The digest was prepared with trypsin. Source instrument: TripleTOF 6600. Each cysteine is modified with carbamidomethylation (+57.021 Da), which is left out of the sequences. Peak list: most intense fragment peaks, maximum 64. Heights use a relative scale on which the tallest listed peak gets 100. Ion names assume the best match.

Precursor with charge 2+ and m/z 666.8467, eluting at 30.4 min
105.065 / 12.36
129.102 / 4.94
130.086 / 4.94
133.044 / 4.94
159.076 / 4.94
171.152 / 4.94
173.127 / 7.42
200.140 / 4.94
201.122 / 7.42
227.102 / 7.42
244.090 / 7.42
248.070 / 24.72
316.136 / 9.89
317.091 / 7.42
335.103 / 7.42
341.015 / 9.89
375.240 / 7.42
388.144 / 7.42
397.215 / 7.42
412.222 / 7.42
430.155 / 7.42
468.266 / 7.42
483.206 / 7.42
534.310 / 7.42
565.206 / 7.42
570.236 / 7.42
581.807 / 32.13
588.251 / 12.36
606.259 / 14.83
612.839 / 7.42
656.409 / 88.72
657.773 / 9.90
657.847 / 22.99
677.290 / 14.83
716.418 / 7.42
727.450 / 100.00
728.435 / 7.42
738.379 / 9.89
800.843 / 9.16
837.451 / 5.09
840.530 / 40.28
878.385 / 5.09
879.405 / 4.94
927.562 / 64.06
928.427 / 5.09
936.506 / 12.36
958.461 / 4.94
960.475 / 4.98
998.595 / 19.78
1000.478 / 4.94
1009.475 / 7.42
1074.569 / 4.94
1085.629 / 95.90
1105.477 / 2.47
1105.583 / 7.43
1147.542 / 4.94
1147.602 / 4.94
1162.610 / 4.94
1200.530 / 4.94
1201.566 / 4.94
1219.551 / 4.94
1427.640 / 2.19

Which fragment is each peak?
133.044 C(cam) immonium, 159.076 SA internal, 173.127 SL-CO internal, 201.122 SL internal, 248.070 b2, 317.091 b3-H2O, 335.103 b3, 375.240 y3, 534.310 y11-H2O++, 588.251 b6-H2O, 606.259 b6, 656.409 y6, 657.847 prec-H2O++, 677.290 b7, 727.450 y7, 840.530 y8, 927.562 y9, 958.461 b10, 998.595 y10, 1085.629 y11

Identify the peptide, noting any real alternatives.
SCSASLAPAILSR
Conf.: 99%
Also possible: -

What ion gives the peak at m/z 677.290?
The peak at m/z 677.290 comes from b7, that is, the first 7 residues (SCSASLA), charge 1+.